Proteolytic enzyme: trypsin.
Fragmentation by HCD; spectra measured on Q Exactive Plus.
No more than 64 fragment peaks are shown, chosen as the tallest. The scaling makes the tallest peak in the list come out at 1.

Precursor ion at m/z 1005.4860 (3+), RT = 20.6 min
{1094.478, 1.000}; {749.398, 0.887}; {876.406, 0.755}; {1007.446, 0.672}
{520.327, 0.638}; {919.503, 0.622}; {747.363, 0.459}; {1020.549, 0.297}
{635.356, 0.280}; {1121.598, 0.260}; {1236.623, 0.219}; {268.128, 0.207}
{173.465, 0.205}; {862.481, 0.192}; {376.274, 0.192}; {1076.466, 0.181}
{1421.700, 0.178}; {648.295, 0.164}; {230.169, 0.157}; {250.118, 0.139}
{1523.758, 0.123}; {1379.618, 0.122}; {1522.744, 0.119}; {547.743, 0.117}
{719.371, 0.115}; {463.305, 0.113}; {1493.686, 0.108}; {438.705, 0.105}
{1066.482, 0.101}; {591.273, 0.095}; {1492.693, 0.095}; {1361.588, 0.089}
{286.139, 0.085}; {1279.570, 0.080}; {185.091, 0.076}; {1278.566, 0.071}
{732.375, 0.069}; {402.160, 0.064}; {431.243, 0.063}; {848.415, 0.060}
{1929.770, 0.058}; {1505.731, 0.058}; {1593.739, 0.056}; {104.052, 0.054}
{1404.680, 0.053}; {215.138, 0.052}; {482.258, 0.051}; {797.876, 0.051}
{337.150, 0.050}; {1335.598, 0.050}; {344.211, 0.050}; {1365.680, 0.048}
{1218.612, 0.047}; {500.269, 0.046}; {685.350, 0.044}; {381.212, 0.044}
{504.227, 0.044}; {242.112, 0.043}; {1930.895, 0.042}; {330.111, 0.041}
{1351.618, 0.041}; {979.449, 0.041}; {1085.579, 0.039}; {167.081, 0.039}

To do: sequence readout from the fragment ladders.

The precursor is at m/z 1005.4860, its charge is 3+, and its neutral mass is 3013.436 Da.

Start at 19.018 (water plus a proton) and follow the y series from the C-terminus:
y1 376.274: +357.256 = K(+229.16)
y2 463.305: +87.031 = S
y3 520.327: +57.022 = G
y4 635.356: +115.029 = D
y5 749.398: +114.042 = N
y6 862.481: +113.083 = L/I
y7 919.503: +57.022 = G
y8 1020.549: +101.046 = T
y9 1121.598: +101.049 = T
y10 1236.623: +115.025 = D
y12 1421.700: +185.077 = maybe A + N, or G + Q; order not shown
y13 1522.744: +101.044 = T
The last y ion falls 1491.70 short of MH+, which corresponds to a gap, not read here

b series (read from the N-terminus; start 1.007, a proton):
b1 344.211: +343.204 = N with the terminal +229.16
b2 431.243: +87.032 = S
b3 591.273: +160.030 = C(+57.02)
b4 648.295: +57.022 = G
b5 747.363: +99.068 = V
b6 876.406: +129.043 = E
b7 1007.446: +131.040 = M
b8 1094.478: +87.032 = S
b10 1278.566: +184.088 = maybe P + S; order not shown
b11 1379.618: +101.052 = T
b12 1492.693: +113.075 = L/I
b13 1593.739: +101.046 = T

These steps get as far as (+229.16)-NSC(+57.02)GVEMS[184.088]TLT[185.077]DTTGLNDGSK(+229.16), leaving the gaps open. Leu and Ile weigh the same, so both are written L.

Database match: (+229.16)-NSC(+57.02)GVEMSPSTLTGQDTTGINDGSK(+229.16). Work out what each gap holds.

184.088 Da is PS, whose residues add up to 184.085.
185.077 Da is GQ, whose residues add up to 185.080.
Calculated mass 3013.437 Da; observed 3013.436 Da.

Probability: 0.99
Identified fragments: imm(M) = 104.052; internal SP-H2O = 167.081; internal SP = 185.091; internal TL = 215.138; intact tag = 230.169; internal GVE-H2O = 268.128; internal GVE = 286.139; b(1) = 344.211; y(1) = 376.274; internal TGQD = 402.160; b(2) = 431.243; y(2) = 463.305; internal PSTLT = 500.269; y(3) = 520.327; b(3) = 591.273; y(4) = 635.356; b(4) = 648.295; a(5) = 719.371; y(5)-NH3 = 732.375; b(5) = 747.363; y(5) = 749.398; a(6) = 848.415; y(6) = 862.481; b(6) = 876.406; y(7) = 919.503; a(7) = 979.449; b(7) = 1007.446; y(8) = 1020.549; a(8) = 1066.482; b(8)-H2O = 1076.466; b(8) = 1094.478; y(9) = 1121.598; y(10)-H2O = 1218.612; y(10) = 1236.623; b(10) = 1278.566; b(10) M+1 = 1279.570; a(11) = 1351.618; b(11)-H2O = 1361.588; b(11) = 1379.618; y(12)-NH3 = 1404.680; y(12) = 1421.700; b(12) = 1492.693; b(12) M+1 = 1493.686; y(13)-NH3 = 1505.731; y(13) = 1522.744; y(13) M+1 = 1523.758; b(13) = 1593.739